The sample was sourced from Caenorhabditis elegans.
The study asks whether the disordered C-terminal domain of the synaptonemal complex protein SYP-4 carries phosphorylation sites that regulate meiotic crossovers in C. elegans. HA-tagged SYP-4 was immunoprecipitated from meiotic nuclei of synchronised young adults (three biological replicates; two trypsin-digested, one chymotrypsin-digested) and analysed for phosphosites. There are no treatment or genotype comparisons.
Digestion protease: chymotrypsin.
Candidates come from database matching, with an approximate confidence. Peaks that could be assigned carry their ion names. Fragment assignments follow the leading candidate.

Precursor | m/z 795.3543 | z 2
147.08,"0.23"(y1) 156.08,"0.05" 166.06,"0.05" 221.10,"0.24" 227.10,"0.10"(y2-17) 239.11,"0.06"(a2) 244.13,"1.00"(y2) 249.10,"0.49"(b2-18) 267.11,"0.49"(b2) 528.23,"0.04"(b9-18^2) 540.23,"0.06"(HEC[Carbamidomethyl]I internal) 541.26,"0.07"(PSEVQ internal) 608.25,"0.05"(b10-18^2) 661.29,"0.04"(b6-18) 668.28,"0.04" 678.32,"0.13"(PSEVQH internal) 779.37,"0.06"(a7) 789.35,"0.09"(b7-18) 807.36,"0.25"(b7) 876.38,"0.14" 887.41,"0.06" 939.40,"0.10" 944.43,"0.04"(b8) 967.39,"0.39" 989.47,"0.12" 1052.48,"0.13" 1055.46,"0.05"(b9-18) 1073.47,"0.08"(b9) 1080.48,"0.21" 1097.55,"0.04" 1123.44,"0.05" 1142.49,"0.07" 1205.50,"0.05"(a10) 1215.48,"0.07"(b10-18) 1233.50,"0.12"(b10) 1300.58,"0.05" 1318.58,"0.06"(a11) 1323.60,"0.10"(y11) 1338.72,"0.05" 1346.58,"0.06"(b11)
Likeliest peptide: EHPSEVQHEC[Carbamidomethyl]IPQ (prob. 0.99)
PTMs: carbamidomethylation on C10
Molecular formula: C66H100N20O24S
Calculated mass: 1588.6940 Da
Precursor mass error: +0.0 ppm
Intensity explained: 68%
Bonds covered: 7 of 12
Protein match: Spliceosome RNA helicase DDX39B homolog (hel-1, Q18212)
Location: 62-74
Taxon: Caenorhabditis elegans
Observed mass: 1588.694 Da